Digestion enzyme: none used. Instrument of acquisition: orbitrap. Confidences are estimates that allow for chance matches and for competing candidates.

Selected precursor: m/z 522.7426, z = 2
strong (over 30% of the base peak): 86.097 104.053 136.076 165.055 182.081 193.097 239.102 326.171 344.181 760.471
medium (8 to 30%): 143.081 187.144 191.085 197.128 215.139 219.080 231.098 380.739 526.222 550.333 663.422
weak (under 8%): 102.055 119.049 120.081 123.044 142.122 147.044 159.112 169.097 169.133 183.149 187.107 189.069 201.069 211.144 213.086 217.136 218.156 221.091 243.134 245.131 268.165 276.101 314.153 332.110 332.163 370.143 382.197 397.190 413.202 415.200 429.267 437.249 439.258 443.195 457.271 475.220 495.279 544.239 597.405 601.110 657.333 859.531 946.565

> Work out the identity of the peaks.
y1 +Y	182.081
y2 +G	239.102
y3 +M	370.143
b2 +LT	215.139
b3 +E	344.181
y2-H2O	221.091
b2-H2O	197.128
b3-H2O	326.171
b4-H2O	439.258
b6-H2O	657.333
a2	187.144
int MG	189.069
int MS-CO	191.085
int MS-H2O	201.069
int TE-H2O	213.086
int IM-CO	217.136
int MS	219.080
int TE	231.098
int EI	243.134
int IM	245.131
int SMG	276.101
int IMS-H2O	314.153
int IMS	332.163
int TEIM	475.220
imm. L/I	86.097
imm. E	102.055
imm. M	104.053
imm. Y	136.076

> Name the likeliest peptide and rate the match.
{"LTEIMSMGY": "very high"}
Apparently also in the isolation window: VSVPLIVRY, 2+, precursor 523.33. Ions: b2 187.107, y3 437.249, y4 550.333, y5 663.422, y6 760.471